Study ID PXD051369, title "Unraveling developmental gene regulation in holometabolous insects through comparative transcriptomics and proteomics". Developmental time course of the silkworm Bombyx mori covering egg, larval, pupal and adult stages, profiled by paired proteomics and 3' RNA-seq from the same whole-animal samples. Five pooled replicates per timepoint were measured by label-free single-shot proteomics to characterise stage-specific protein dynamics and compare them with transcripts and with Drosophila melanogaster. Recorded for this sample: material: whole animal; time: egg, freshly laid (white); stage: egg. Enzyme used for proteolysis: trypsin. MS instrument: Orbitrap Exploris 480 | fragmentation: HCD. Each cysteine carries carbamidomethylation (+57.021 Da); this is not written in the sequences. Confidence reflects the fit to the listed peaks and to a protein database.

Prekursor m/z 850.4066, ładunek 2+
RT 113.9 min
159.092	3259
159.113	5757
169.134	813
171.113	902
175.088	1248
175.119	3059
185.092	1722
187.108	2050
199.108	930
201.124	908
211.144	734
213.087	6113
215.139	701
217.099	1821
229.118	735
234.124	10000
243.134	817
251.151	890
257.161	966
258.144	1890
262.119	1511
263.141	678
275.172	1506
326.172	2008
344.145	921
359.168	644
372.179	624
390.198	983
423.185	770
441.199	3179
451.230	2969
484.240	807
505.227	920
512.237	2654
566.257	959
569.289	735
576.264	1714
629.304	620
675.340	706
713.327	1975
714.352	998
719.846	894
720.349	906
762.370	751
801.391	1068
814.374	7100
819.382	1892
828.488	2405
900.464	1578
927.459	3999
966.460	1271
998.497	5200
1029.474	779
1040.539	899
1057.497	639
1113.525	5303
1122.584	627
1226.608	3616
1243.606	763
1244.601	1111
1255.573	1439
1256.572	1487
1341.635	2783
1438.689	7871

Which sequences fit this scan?
1) NFPDLDAITFDFER (prob. 99%)

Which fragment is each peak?
- 234.12: a2
- 1438.69: y12
- 814.37: y6
- 213.09: internal-PD
- 1113.53: y9
- 998.50: y8
- 927.46: y7
- 1226.61: y10
- 441.20: internal-PDLD
- 175.12: y1
- 451.23: y3
- 1341.64: y11
- 512.24: internal-PDLDA
- 326.17: internal-PDL
- 713.33: y5
- 185.09: internal-PD-CO
- 262.12: b2
- 566.26: y4
- 344.15: internal-DLD
- 201.12: internal-DL-CO
- 720.35: y12(2+) 13C
- 719.85: y12(2+)
- 229.12: internal-DL
- 215.14: internal-IT